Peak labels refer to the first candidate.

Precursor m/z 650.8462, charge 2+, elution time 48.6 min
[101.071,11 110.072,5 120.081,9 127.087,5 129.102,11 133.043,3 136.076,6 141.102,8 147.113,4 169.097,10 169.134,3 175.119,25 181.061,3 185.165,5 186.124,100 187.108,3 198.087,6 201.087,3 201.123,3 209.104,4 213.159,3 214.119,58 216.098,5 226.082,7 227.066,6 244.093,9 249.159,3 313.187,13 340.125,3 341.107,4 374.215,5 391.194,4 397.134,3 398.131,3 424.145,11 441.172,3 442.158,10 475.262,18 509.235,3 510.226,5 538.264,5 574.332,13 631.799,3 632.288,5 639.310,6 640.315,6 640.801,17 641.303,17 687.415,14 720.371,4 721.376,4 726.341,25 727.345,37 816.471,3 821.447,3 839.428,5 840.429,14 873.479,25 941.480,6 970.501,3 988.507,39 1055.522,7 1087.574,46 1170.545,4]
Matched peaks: 175.119 y1 +R, 374.215 y3 +AQ, 475.262 y4 +T, 574.332 y5 +V, 687.415 y6 +L, 873.479 y8 +GE, 988.507 y9 +D, 1087.574 y10 +V, 214.119 b2 +NV, 313.187 b3 +V, 970.501 y9-18, 186.124 a2, 185.165 internal LV-28, 201.123 internal VT, 213.159 internal LV, 101.071 Imm-Q
Best match: NVVDGELVTAQR
P(correct): 99%
Other contenders: nothing close
Modifications: none; Chemical formula: C54H93N17O20; Calculated mass: 1299.6783 Da; Intensity explained: 53%; Bonds covered: 8 of 11; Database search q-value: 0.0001; Source protein: Uncharacterized protein (GL50803_0013584, A8BYL1); Position in protein: 59-70; Residues whose order the peaks leave open: N1-V2, G5-E6, A10-Q11

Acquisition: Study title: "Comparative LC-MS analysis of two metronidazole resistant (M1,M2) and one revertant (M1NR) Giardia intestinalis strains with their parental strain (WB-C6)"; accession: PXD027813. The material is from Giardia lamblia ATCC 50803. Sample details: material: trophozoite cells; medium: TYI-S-33; strain: WB-C6; genotype: parental, metronidazole sensitive. Cleavage enzyme: trypsin. The instrument in this experiment was Q Exactive Plus; ions were fragmented by HCD.